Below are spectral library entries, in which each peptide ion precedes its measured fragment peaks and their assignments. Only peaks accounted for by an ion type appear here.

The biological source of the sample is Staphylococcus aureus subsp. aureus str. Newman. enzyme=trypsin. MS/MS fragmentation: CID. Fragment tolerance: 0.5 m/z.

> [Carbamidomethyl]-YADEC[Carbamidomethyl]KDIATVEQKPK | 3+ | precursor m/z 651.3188
193.13; 12 = a1+
415.30; 13 = y7++
450.94; 11 = y8++
500.34; 12 = y4+
526.94; 9 = b8++
562.37; 11 = b9++
604.02; 16 = b10-H2O++
620.12; 45 = y11-H2O++
629.16; 100 = y11++
709.22; 11 = y12++
728.56; 24 = y6+
729.64; 10 = y6+ isotope
829.58; 40 = y7+
866.69; 20 = y15++
900.63; 21 = y8+
903.73; 19 = b15++
939.49; 27 = b7+
1052.59; 17 = b8+
Confidence: fairly high